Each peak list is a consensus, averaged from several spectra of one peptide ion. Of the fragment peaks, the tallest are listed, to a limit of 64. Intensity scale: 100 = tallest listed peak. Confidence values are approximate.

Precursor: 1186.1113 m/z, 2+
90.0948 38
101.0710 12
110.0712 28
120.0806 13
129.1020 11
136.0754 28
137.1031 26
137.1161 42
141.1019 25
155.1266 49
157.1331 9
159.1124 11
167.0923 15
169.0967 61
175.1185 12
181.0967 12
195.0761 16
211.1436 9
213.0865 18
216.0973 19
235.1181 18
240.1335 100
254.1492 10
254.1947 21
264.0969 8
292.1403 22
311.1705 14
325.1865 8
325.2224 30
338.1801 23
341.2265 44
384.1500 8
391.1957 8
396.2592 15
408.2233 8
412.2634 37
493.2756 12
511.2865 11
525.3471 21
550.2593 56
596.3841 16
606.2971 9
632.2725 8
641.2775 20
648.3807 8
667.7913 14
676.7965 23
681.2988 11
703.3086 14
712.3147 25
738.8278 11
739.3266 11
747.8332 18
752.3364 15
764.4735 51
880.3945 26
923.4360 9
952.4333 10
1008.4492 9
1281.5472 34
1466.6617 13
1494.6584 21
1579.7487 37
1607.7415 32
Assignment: GGGR[+10.0083]PDMAQAGGTDAAALPAALASVK[+8.0142] 99%
Modifications: a heavy SILAC label on R4 and a heavy SILAC label on K26 | Monoisotopic mass: 2370.2081 Da | Source protein: Alanine--tRNA ligase (alaS, P00957) | Location: 843-868 | Taxon: Escherichia coli | Order not shown by the fragments: G1-R4, P5-D6, A10-G11, G12-D14, P19-A20
Peak identities: 155.1266 is y1 | 254.1947 is y2 | 341.2265 is y3 | 412.2634 is y4 | 525.3471 is y5 | 596.3841 is y6 | 764.4735 is y8 | 338.1801 is b4 | 550.2593 is b6 | 681.2988 is b7 | 752.3364 is b8 | 880.3945 is b9 | 1008.4492 is b11 | 1281.5472 is b14 | 641.2775 is b14++ | 676.7965 is b15++ | 712.3147 is b16++ | 1494.6584 is b17 | 747.8332 is b17++ | 1607.7415 is b18 | 137.1161 is y1-H2O | 632.2725 is b14-H2O++ | 667.7913 is b15-H2O++ | 703.3086 is b16-H2O++ | 738.8278 is b17-H2O++ | 739.3266 is b17-NH3++ | 1466.6617 is a17 | 1579.7487 is a18 | 141.1019 is int(PA-CO) | 169.0967 is int(PA) | 211.1436 is int(LP) | 213.0865 is int(PD) | 216.0973 is int(GGT) | 240.1335 is int(PAA) | 511.2865 is int(PAALAS) | 101.0710 is immonium Q

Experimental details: Derived from Escherichia coli. Fragmentation was done with HCD.